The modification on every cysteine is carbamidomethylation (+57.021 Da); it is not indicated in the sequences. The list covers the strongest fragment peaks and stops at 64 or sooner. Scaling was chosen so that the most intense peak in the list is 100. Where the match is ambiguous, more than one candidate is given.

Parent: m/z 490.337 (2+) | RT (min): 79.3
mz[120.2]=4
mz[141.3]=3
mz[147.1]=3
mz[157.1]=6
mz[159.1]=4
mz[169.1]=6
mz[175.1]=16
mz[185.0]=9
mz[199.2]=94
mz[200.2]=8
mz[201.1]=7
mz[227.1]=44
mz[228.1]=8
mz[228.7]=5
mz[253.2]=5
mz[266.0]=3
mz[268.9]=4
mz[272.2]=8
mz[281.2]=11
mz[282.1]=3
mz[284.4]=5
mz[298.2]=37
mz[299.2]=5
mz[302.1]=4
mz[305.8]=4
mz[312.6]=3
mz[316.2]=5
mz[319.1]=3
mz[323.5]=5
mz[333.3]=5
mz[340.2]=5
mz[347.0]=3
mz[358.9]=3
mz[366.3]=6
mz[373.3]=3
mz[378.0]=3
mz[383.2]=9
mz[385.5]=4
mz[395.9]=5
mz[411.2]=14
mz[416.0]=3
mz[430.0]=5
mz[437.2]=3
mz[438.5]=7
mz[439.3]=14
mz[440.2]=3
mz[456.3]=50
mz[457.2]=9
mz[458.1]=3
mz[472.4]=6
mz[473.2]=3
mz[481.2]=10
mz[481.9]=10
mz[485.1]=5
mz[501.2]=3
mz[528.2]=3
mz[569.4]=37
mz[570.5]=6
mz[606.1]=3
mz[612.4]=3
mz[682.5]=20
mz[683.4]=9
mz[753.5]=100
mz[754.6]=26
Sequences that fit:
* LIALLPALR (0.99)
Mods: none | Bond coverage: 5 of 8 | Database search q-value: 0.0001 | Precursor neutral mass: 978.659 Da
What each peak is: 157.1 (y1-H2O+), 175.1 (y1+), 199.2 (a2+), 227.1 (b2+), 298.2 (b3+), 411.2 (b4+), 439.3 (y4-NH3+), 440.2 (y4-NH3+ isotope), 456.3 (y4+), 457.2 (y4+ isotope), 481.2 (precursor-H2O++), 569.4 (y5+), 570.5 (y5+ isotope), 682.5 (y6+), 683.4 (y6+ isotope), 753.5 (y7+), 754.6 (y7+ isotope)

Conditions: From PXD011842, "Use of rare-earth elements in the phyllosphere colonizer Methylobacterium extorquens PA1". The sample analysed here came from Methylorubrum extorquens PA1. Sample conditions: strain: PA1; material: bacterial cells; setting: in planta (Arabidopsis thaliana phyllosphere). The digest was prepared with trypsin. Acquisition details: instrument Orbitrap Fusion, fragmentation HCD. The fragment scans are low resolution (about ±0.5 m/z).